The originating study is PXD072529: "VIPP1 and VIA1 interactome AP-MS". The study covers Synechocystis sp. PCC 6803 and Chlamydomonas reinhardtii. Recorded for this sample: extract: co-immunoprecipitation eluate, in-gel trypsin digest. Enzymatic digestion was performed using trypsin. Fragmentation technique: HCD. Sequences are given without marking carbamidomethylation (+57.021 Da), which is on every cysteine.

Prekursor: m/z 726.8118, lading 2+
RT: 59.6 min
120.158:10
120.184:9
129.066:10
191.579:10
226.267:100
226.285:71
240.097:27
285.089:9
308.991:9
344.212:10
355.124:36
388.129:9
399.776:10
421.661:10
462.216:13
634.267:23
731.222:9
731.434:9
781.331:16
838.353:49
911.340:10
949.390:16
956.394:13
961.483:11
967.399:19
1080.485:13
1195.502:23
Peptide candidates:
1. EQDLEGFGDEEGK: firm, 99%
Mass error: +2.6 ppm | Explained intensity: 42% | Cleavages seen: 7 of 12 | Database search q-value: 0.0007 | Stretches of unproven order: E1-Q2, G8-D9, E10-K13
Fragment matches: 240.097 -> b(2)-H2O | 355.124 -> b(3)-H2O | 462.216 -> y(4) | 634.267 -> y(6) | 781.331 -> y(7) | 838.353 -> y(8) | 949.390 -> y(9)-H2O | 967.399 -> y(9) | 1080.485 -> y(10) | 1195.502 -> y(11)